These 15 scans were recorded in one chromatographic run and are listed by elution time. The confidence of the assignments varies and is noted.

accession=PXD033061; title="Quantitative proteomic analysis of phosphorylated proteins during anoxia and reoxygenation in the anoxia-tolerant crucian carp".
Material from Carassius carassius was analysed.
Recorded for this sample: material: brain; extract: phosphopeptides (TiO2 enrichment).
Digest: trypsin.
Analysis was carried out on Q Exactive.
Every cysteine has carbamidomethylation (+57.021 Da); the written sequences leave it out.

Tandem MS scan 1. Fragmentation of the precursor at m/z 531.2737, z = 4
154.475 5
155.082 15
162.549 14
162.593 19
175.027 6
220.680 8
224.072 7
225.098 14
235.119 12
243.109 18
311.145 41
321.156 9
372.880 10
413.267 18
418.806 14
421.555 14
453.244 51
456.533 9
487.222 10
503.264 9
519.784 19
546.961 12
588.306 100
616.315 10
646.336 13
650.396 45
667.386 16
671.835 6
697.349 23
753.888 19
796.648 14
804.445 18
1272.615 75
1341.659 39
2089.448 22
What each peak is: y2 = 243.11; y4 = 453.24; y5 = 616.32; b6 = 667.39; b7 = 804.45; b9²⁺ = 519.78; b10²⁺ = 588.31; b11³⁺ = 421.56; b12²⁺ = 697.35; b13²⁺ = 753.89; y2-H2O = 225.10; HP internal = 235.12
Top candidate: NRLPSVHPHHSMLYPLSH - almost certain
Share of listed intensity explained: 43%
Measured neutral mass: 2121.066 Da

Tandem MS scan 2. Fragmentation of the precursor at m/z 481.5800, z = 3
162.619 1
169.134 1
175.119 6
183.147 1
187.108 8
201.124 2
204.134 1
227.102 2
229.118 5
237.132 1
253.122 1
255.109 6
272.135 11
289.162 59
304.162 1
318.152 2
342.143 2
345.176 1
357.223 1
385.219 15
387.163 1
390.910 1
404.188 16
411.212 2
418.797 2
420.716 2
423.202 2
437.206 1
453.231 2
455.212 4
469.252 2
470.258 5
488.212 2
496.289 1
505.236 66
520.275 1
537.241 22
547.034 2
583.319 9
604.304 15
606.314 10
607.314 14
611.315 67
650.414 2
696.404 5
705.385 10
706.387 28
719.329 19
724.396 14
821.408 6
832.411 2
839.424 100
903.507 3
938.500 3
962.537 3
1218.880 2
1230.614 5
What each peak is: y1 = 175.12; y2 = 289.16; y3 = 404.19; y4 = 505.24; y4²⁺ = 253.12; y5 = 604.30; y6 = 719.33; y7 = 832.41; b2 = 272.14; b3 = 385.22; b5 = 611.32; b6 = 724.40; b7 = 839.42; b8 = 938.50; b9²⁺ = 520.28; y3-NH3 = 387.16; y4-NH3 = 488.21; b2-NH3 = 255.11; b6-H2O = 706.39; b7-H2O = 821.41; b7-H2O²⁺ = 411.21; a3 = 357.22; a5 = 583.32; a6 = 696.40; VT internal = 201.12; PE internal = 227.10; LD internal = 229.12; PELD internal = 455.21; RLPE internal = 496.29
Top candidate: DRLPELDVTN[Deamidated]NR - highly likely / DRLPELDVTNN[Deamidated]R - less likely
The site of the modification is ambiguous.
Share of listed intensity explained: 81%
Measured neutral mass: 1441.718 Da

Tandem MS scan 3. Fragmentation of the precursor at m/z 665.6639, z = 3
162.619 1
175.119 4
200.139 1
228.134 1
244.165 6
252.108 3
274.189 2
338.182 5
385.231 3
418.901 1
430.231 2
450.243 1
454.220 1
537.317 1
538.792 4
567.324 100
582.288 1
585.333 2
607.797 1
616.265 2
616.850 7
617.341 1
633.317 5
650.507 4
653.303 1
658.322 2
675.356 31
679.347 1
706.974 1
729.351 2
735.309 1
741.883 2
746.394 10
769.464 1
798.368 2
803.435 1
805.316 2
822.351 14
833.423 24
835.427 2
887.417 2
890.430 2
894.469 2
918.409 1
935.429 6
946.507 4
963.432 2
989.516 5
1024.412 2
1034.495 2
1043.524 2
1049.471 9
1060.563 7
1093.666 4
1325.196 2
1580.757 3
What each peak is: y1 = 175.12; y3 = 450.24; y5 = 675.36; y5²⁺ = 338.18; y6 = 746.39; y7 = 833.42; y8 = 946.51; b2 = 252.11; b8 = 822.35; b9 = 935.43; b10 = 1049.47; y5-NH3 = 658.32; y9-NH3 = 1043.52; b8-NH3 = 805.32; b9-NH3 = 918.41; LN-CO internal = 200.14; LN internal = 228.13
Top candidate: NHLGNNDGLNLSAPQQFR - almost certain
Share of listed intensity explained: 39%
Measured neutral mass: 1993.970 Da

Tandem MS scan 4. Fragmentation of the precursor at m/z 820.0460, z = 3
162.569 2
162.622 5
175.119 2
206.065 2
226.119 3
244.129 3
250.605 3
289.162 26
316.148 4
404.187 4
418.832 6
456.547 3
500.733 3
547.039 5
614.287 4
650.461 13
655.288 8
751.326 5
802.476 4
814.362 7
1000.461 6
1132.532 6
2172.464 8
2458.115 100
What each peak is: y1 = 175.12; y2 = 289.16; y3 = 404.19; y5 = 655.29; y8 = 1000.46; y8²⁺ = 500.73; b2 = 244.13; b2-H2O = 226.12; parent-NH3³⁺ = 814.36; parent = 2458.12
Top candidate: DKVDLEHQCGYITMLNHN[Deamidated]NR - highly likely
Share of listed intensity explained: 70%
Measured neutral mass: 2457.116 Da

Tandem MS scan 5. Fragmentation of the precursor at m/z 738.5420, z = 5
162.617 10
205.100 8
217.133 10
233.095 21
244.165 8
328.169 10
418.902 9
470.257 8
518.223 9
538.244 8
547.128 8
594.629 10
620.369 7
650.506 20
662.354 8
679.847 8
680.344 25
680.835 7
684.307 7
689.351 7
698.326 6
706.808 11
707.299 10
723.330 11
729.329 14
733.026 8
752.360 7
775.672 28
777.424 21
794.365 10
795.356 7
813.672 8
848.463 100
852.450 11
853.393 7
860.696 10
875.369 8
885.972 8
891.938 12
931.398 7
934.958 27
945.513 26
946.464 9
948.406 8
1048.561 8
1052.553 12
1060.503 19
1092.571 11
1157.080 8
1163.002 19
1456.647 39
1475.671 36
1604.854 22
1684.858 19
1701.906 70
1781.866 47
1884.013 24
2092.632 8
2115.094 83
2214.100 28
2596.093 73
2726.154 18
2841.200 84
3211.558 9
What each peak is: y6 = 723.33; y7 = 794.37; y24 = 2596.09; b7 = 777.42; b8 = 848.46; b9 = 945.51; b10 = 1092.57; y4-NH3 = 518.22; y25-NH3 = 2726.15
Top candidate: GVLQHLEAPFGTDN[Deamidated]CSAWDAGKKDASHATSEMQK as its M+1 isotope - about even
Measured neutral mass: 3687.674 Da (M+1 peak)

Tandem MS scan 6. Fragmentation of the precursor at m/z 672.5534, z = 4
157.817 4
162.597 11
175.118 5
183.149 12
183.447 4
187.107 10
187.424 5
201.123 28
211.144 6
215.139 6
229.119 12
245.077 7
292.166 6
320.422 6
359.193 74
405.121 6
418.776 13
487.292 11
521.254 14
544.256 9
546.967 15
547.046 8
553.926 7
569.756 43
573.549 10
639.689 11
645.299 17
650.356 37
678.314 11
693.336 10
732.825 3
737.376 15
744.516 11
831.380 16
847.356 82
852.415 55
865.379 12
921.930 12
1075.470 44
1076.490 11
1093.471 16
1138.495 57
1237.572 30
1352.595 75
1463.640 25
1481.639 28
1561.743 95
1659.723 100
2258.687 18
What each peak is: y3 = 359.19; y4 = 487.29; y5 = 650.36; y6 = 737.38; y7 = 852.42; y10 = 1138.50; y10²⁺ = 569.76; y11 = 1237.57; y12 = 1352.60; y13 = 1481.64; b9 = 865.38; b11 = 1093.47; y13-H2O = 1463.64; b7-H2O = 645.30; b9-H2O = 847.36; b11-H2O = 1075.47; DL-CO internal = 201.12; DL internal = 229.12; ED internal = 245.08; YK internal = 292.17
Top candidate: ESGKGGFSDLDLEDVGNDN[Deamidated]SYKPDK - highly likely
Share of listed intensity explained: 60%
Source protein: CD99 antigen-like protein 2 (LOC113052078, A0A6P6KKS9)
Measured neutral mass: 2686.184 Da

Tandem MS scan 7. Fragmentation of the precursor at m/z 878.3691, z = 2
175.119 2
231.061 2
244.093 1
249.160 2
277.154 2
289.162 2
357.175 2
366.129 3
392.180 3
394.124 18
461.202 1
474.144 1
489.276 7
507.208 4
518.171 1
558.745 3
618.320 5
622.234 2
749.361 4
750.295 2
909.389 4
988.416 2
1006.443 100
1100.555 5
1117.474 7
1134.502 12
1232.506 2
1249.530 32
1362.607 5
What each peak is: y1 = 175.12; y2 = 289.16; y4 = 489.28; y5 = 618.32; y6 = 749.36; y7 = 909.39; y8 = 1006.44; y9 = 1134.50; y10 = 1249.53; y11 = 1362.61; b2 = 231.06; b3 = 394.12; b4 = 507.21; b5 = 622.23; b6 = 750.30; y9-NH3 = 1117.47; y9-H2O²⁺ = 558.75; y10-NH3 = 1232.51; a3 = 366.13; DQ internal = 244.09; YL-CO internal = 249.16; YL internal = 277.15; LDQ internal = 357.18; DYL internal = 392.18; PCME internal = 518.17
Top candidate: DDYLDQPCMESINR - almost certain
Share of listed intensity explained: 96%
Source protein: Rab GDP dissociation inhibitor (LOC113067954, A0A6P6MJN0)
Measured neutral mass: 1754.724 Da

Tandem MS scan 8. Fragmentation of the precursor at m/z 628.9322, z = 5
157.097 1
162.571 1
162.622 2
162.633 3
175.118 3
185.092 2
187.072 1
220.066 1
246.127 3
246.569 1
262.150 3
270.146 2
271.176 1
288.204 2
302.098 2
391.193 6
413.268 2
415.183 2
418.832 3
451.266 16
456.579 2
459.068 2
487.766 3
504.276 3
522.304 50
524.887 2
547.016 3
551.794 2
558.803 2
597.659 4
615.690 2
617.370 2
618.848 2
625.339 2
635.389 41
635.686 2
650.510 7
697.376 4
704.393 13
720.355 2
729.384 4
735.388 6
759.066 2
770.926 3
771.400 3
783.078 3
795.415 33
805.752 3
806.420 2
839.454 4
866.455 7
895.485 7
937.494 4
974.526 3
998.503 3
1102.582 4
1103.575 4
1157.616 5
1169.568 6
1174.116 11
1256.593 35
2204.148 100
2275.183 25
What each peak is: y1 = 175.12; y2 = 288.20; y3 = 451.27; y4 = 522.30; y5 = 635.39; y6 = 795.42; y7 = 866.46; y8 = 937.49; b16²⁺ = 895.49; b20 = 2204.15; b20²⁺ = 1102.58; b20³⁺ = 735.39; b21 = 2275.18; b21³⁺ = 759.07; y2-NH3 = 271.18; GE internal = 187.07; GED internal = 302.10; IGED internal = 415.18
Top candidate: N[Deamidated]SKPVHTTILNPHVHLIGEDAACIAYIR - about even / NSKPVHTTILN[Deamidated]PHVHLIGEDAACIAYIR - less likely
The site of the modification is ambiguous.
Measured neutral mass: 3139.625 Da

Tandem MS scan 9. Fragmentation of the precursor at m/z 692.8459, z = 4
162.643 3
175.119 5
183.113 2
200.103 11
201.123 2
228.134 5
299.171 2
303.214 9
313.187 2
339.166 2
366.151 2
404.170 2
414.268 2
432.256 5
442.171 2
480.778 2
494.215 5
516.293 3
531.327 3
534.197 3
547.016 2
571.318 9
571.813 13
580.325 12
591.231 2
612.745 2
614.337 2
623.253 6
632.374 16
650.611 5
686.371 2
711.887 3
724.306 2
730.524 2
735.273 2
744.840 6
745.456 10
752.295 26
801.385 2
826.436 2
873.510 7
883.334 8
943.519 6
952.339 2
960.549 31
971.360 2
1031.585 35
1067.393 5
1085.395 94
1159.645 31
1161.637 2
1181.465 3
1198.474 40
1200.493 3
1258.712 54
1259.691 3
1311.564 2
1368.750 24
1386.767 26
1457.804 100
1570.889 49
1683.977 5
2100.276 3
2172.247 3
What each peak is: y1 = 175.12; y2 = 303.21; y3 = 432.26; y4 = 531.33; y5 = 632.37; y6 = 745.46; y7 = 873.51; y8 = 960.55; y8²⁺ = 480.78; y9 = 1031.59; y9²⁺ = 516.29; y10 = 1159.65; y10²⁺ = 580.33; y11 = 1258.71; y12 = 1386.77; y13 = 1457.80; y14 = 1570.89; y15 = 1683.98; y17²⁺ = 943.52; b3 = 366.15; b4 = 494.22; b5 = 623.25; b6 = 752.30; b7 = 883.33; b7²⁺ = 442.17; b9 = 1085.40; b10 = 1198.47; b11 = 1311.56; y10-H2O²⁺ = 571.32; y10-NH3²⁺ = 571.81; y12-H2O = 1368.75; b6-NH3 = 735.27; b9-H2O = 1067.39; b9-H2O²⁺ = 534.20; b10-NH3²⁺ = 591.23; TV-H2O internal = 183.11; AQ internal = 200.10; TV internal = 201.12; QV internal = 228.13; AQV internal = 299.17; LAQ internal = 313.19
Top candidate: NNHQEEMSDLLAQVQASQITVEKR - more likely than not
Measured neutral mass: 2767.354 Da

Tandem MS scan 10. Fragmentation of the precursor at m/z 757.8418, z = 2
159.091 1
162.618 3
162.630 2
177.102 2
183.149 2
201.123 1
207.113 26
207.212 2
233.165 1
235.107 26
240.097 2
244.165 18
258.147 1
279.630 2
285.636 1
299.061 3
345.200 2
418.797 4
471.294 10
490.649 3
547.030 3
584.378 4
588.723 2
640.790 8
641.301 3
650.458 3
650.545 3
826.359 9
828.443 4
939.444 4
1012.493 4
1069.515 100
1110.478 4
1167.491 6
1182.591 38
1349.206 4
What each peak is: y2 = 244.17; y5 = 471.29; y6 = 584.38; y8 = 828.44; y10 = 1110.48; y11 = 1167.49; y12²⁺ = 640.79; b2 = 235.11; y10-H3PO4 = 1012.49; y11-H3PO4 = 1069.52; y12-H3PO4 = 1182.59; a2 = 207.11
Top candidate: SFIGS[Phospho]DDELGGLPK - almost certain
Share of listed intensity explained: 80%
Measured neutral mass: 1513.669 Da

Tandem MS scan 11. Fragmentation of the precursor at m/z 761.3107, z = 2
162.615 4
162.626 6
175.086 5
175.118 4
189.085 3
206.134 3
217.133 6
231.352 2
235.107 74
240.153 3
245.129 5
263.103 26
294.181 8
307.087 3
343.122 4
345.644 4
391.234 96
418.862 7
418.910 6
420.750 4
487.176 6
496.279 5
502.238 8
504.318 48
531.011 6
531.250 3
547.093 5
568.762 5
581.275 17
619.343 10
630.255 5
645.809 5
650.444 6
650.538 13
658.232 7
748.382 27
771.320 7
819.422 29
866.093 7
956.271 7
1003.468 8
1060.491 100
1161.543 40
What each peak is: y2 = 294.18; y3 = 391.23; y4 = 504.32; y5 = 619.34; y6 = 748.38; y7 = 819.42; y11²⁺ = 630.26; b2 = 263.10; y9-H3PO4 = 1003.47; y9-H3PO4²⁺ = 502.24; y10-H3PO4 = 1060.49; y11-H3PO4 = 1161.54; y11-H3PO4²⁺ = 581.28; a2 = 235.11; PF-CO internal = 217.13; PF internal = 245.13
Top candidate: DFTGS[Phospho]DAEDLPFK - almost certain
Share of listed intensity explained: 79%
Measured neutral mass: 1520.607 Da

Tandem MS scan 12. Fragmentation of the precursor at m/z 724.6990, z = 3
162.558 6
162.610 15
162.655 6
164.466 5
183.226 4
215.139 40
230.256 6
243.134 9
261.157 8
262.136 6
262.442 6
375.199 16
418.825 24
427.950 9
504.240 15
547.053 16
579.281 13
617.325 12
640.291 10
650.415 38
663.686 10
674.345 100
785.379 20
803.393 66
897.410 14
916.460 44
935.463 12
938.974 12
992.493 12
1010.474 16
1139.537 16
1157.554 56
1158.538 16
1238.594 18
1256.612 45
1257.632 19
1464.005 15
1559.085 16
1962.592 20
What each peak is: y2 = 261.16; y3 = 375.20; y4 = 504.24; y5 = 617.33; y6 = 674.35; y7 = 803.39; y8 = 916.46; b2 = 243.13; b10 = 1157.55; b10²⁺ = 579.28; b11 = 1256.61; y7-H2O = 785.38; b8-H2O = 897.41; b10-H2O = 1139.54; b11-H2O = 1238.59; a2 = 215.14
Top candidate: ELYLSHN[Deamidated]GIEVIEGLENNK - highly likely
Share of listed intensity explained: 62%
Measured neutral mass: 2171.075 Da

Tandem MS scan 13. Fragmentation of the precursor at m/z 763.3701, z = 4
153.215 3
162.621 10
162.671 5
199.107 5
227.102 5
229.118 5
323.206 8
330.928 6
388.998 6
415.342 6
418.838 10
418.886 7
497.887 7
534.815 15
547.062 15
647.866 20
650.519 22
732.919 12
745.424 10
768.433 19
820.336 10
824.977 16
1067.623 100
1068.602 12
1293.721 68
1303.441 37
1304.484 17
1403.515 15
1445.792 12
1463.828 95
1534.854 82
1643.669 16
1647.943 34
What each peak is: y7 = 745.42; y10 = 1067.62; y12 = 1293.72; y14 = 1463.83; y15 = 1534.85; y16 = 1647.94; b11 = 1303.44; b15 = 1643.67; y14-H2O = 1445.79; PE-CO internal = 199.11; PE internal = 227.10; DL internal = 229.12; PPK internal = 323.21
Top candidate: DDLS[Phospho]DRSDDGFVLAGLPEPPKPVAPSFK as its M+1 isotope - about even / DDLSDRS[Phospho]DDGFVLAGLPEPPKPVAPSFK as its M+1 isotope - less likely
The site of the modification is ambiguous.
Source protein: Rab-like protein 6 isoform X1 (LOC113073644, A0A6P6N179)
Measured neutral mass: 3049.451 Da (M+1 peak)

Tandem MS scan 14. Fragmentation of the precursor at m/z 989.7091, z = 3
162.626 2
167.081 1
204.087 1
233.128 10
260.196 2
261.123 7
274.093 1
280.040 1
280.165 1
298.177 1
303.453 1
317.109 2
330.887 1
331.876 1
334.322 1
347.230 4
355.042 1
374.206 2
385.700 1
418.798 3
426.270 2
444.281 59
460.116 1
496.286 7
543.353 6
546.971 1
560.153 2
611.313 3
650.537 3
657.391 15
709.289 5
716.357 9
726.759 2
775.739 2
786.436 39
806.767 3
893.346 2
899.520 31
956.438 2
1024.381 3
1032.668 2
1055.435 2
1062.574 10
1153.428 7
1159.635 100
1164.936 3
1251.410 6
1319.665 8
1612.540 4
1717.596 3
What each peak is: y2 = 260.20; y3 = 347.23; y4 = 444.28; y5 = 543.35; y6 = 657.39; y7 = 786.44; y8 = 899.52; y9 = 1062.57; y10 = 1159.64; y11 = 1319.67; b6 = 709.29; b10 = 1251.41; y4-H2O = 426.27; b5-H3PO4 = 496.29; b6-H3PO4 = 611.31; b8-H3PO4 = 893.35; b9-H3PO4 = 1024.38; b10-H3PO4 = 1153.43; b13-H3PO4²⁺ = 775.74; PY-CO internal = 233.13; PY internal = 261.12; PSI-H2O internal = 280.17; PSI internal = 298.18; PYI internal = 374.21; PYIENV internal = 716.36
Top candidate: KQGS[Phospho]IDS[Phospho]DMEDS[Phospho]DCPYIENVPSIK - highly likely
Share of listed intensity explained: 88%
Source protein: Anion exchange protein (LOC113091266, A0A6P6NUI1)
Measured neutral mass: 2966.105 Da

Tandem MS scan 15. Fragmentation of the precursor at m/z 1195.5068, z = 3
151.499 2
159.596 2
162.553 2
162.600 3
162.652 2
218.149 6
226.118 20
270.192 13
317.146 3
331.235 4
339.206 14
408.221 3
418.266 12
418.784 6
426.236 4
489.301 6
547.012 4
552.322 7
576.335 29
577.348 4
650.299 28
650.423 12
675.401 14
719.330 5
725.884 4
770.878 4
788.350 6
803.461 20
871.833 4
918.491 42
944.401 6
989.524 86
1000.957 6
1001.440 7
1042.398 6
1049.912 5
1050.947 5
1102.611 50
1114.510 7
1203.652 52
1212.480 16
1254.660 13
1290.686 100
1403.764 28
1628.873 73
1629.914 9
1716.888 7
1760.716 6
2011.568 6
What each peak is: y2 = 218.15; y3 = 331.24; y4 = 418.27; y5 = 489.30; y6 = 576.34; y7 = 675.40; y8 = 803.46; y9 = 918.49; y10 = 989.52; y11 = 1102.61; y12 = 1203.65; y13 = 1290.69; y14 = 1403.76; y16 = 1628.87; b2 = 270.19; b5 = 650.30; b5-H3PO4 = 552.32; b5-NH3²⁺ = 317.15; b6-H3PO4 = 719.33; PQ internal = 226.12; PQLS internal = 426.24
Top candidate: RLS[Phospho]NVS[Phospho]S[Phospho]SGSINMTDS[Phospho]PQLSTLADQVSASLAK - less likely / RLS[Phospho]NVS[Phospho]SS[Phospho]GSINMTDS[Phospho]PQLSTLADQVSASLAK - less likely / RLS[Phospho]NVSS[Phospho]S[Phospho]GSINMTDS[Phospho]PQLSTLADQVSASLAK - less likely / RLS[Phospho]NVS[Phospho]S[Phospho]S[Phospho]GSINMTDSPQLSTLADQVSASLAK - less likely
The site of the modification is ambiguous.
Measured neutral mass: 3583.499 Da